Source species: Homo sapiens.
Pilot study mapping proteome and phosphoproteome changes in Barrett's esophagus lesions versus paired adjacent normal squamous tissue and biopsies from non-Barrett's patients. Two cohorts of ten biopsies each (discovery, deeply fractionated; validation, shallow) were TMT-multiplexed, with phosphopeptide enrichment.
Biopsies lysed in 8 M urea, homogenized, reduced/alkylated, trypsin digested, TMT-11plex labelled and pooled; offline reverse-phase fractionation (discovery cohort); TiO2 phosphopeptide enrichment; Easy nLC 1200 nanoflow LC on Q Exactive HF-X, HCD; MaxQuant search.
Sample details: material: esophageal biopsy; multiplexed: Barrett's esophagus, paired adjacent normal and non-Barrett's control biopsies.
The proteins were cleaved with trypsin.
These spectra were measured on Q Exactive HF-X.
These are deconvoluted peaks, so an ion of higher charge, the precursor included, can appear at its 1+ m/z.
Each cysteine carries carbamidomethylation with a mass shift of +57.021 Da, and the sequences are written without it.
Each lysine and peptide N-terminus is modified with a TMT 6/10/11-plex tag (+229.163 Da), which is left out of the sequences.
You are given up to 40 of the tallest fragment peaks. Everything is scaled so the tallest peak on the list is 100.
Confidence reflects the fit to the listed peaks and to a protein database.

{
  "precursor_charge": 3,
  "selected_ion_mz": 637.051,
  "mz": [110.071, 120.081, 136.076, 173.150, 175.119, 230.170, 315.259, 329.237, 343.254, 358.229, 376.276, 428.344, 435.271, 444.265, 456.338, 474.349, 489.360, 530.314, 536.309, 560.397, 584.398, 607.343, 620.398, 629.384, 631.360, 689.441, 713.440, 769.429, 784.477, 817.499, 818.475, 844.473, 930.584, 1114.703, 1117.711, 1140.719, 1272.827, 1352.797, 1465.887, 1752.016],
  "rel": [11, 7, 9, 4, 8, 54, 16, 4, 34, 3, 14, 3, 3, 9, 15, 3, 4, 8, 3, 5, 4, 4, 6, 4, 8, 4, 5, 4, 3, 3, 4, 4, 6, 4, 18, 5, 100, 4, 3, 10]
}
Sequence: VDLPDKYPFK
Estimated confidence: near certain, 99%
Lower-ranked matches: nothing close
Molecular formula: C83[13C]12H148N15[15N]3O22 | Bonds covered: 6 of 9 | Neutral mass: 1908.131 Da
Explained peaks:
whole tag	230.170
y1	376.276
immonium Y	136.076
b2	444.265
immonium F	120.081
y3	620.398
y5	1140.719
y7	1352.797
b5	769.429
b1	329.237
y8	1465.887